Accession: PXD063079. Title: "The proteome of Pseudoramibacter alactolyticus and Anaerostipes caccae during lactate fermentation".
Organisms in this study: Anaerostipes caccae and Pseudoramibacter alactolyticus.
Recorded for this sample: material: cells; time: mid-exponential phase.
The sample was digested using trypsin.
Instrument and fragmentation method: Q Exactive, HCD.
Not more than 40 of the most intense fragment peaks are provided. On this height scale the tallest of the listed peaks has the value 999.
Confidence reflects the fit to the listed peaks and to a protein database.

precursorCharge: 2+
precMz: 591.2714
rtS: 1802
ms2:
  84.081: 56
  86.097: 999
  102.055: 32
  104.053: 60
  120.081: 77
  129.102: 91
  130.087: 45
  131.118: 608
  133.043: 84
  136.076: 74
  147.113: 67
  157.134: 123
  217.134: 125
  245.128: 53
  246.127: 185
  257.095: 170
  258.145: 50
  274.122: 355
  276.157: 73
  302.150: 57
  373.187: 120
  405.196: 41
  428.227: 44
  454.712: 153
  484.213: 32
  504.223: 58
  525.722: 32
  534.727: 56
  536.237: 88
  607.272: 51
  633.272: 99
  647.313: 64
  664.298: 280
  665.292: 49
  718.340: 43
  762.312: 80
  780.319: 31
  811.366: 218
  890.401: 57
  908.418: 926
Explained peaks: y1 (147.113), y2 (276.157), y3 (405.196), y4 (536.237), y5 (607.272), y6 (664.298), y7 (811.366), y8 (908.418), y8^2+ (454.712), y9^2+ (534.727), b2 (274.122), y1-18 (129.102), y1-17 (130.087), y2-18 (258.145), y8-18 (890.401), y9-18^2+ (525.722), a2 (246.127), internal PF-28 (217.134), internal PF (245.128), internal PFG (302.150), internal PFGA (373.187), internal PFGAM (504.223), internal PFGAME (633.272), Imm-K-17 (84.081), Imm-L/I (86.097), Imm-E (102.055), Imm-M (104.053), Imm-F (120.081), Imm-C(cam) (133.043)
Peptide matches: {"IC(cam)PFGAMEEK": 0.99}
Modifications: carbamidomethylation on C2
Elemental formula: C51H80N12O16S2
Monoisotopic mass: 1180.5257 Da
Bonds covered: 9 of 9
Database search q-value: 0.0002
Residues the ladder does not order: none